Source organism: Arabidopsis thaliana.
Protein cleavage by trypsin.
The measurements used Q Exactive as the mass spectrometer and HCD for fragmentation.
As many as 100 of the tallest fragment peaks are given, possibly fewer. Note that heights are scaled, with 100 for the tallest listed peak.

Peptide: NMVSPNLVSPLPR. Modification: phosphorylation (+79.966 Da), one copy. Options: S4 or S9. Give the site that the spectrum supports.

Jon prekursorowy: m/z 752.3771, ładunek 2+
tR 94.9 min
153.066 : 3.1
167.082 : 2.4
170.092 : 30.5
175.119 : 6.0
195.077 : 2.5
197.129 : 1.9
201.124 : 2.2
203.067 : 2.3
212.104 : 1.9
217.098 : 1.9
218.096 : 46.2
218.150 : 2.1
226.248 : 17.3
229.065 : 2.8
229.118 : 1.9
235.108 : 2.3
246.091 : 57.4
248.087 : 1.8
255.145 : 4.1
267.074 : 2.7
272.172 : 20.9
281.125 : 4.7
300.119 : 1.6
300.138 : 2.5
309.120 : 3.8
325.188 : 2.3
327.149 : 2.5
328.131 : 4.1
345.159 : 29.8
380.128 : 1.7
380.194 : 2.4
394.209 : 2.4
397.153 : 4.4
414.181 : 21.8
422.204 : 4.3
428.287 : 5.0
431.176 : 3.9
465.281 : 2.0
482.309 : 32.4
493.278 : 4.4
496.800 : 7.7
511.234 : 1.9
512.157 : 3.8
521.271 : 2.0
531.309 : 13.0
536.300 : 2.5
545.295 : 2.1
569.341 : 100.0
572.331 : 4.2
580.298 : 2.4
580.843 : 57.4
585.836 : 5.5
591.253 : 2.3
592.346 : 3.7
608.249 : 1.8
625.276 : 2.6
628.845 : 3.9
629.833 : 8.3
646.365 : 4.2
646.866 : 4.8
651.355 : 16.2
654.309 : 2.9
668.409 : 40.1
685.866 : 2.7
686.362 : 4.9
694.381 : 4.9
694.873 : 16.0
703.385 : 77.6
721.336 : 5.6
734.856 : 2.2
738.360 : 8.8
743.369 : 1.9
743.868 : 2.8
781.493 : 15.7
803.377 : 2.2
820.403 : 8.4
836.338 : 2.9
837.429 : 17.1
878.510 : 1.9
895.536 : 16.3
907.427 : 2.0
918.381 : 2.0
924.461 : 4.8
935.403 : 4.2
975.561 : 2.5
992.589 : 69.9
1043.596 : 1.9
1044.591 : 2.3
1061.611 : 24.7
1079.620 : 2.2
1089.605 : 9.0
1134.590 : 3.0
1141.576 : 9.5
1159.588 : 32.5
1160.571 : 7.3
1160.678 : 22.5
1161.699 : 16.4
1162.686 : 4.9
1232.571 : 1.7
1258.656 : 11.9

What is seen for y5 at 569.341, y6 at 668.409 and y9 at 992.589 fits S4 and does not fit S9. The modification is placed on S4, which gives NMVS(+79.97)PNLVSPLPR.

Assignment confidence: secure, 99%
Labelled peaks:
y1	175.119
y2	272.172
y4	482.309
y5	569.341
y6	668.409
y7	781.493
y8	895.536
y9	992.589
y9(2+)	496.800
y10	1159.588
y10(2+)	580.298
y11	1258.656
y11(2+)	629.833
b2	246.091
b3	345.159
b4	512.157
b7	836.338
b8	935.403
b11	1232.571
y2-NH3	255.145
y4-NH3	465.281
y8-NH3	878.510
y9-NH3	975.561
y10-H3PO4	1061.611
y10-H2O	1141.576
y10-H3PO4(2+)	531.309
y11-H3PO4	1160.678
y11-H3PO4(2+)	580.843
y12-H3PO4(2+)	646.365
b2-NH3	229.065
b3-H2O	327.149
b3-NH3	328.131
b4-H3PO4	414.181
b5-H3PO4	511.234
b6-H3PO4	625.276
b7-H3PO4	738.360
b8-H3PO4	837.429
b8-NH3	918.381
b9-H3PO4	924.461
b11-H3PO4	1134.590
a2	218.096
precursor-H3PO4(2+)	703.385
precursor-H2O(2+)	743.369
int. PN	212.104
int. VS(+79.97)	267.074
int. PNL	325.188
y12-H3PO4(2+) iso1	646.866
precursor-H2O(2+) iso1	743.868